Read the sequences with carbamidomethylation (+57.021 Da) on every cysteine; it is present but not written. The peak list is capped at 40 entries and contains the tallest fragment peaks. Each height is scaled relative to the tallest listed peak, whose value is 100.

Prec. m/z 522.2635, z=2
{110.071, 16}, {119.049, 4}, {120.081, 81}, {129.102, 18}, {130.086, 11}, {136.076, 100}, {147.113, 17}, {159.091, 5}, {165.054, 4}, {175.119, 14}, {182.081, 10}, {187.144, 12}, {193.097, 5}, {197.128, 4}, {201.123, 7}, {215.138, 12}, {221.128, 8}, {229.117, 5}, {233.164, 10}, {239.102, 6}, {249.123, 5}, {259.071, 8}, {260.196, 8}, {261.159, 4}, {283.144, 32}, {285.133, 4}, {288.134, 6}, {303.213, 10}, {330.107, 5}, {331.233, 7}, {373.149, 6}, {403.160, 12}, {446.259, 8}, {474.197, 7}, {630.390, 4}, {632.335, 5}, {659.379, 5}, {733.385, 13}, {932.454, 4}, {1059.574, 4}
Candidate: YFTWDALK - 0.99
Mods: none
Matched intensity: 69%
Neutral mass: 1042.512 Da
Identified fragments:
imm F 120.081
y1-H2O+ 129.102
y1-NH3+ 130.086
imm Y 136.076
y1+ 147.113
imm W 159.091
int FT-CO 221.128
int FT 249.123
y2+ 260.196
a2+ 283.144
int TW 288.134
y3+ 331.233
int WDA 373.149
int TWD 403.160
y4+ 446.259
int TWDA 474.197
y5+ 632.335
y6+ 733.385

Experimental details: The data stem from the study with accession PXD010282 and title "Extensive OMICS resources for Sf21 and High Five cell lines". Species listed for the study: Spodoptera frugiperda and Trichoplusia ni. Experimental condition: strain: Sf21; material: cells; extract: tryptic peptides, high pH reversed-phase prefractionated; method: MaxQuant Andromeda peak list, HCD FTMS. The digest was prepared with trypsin. Note that fragments of known charge are reported as if singly charged.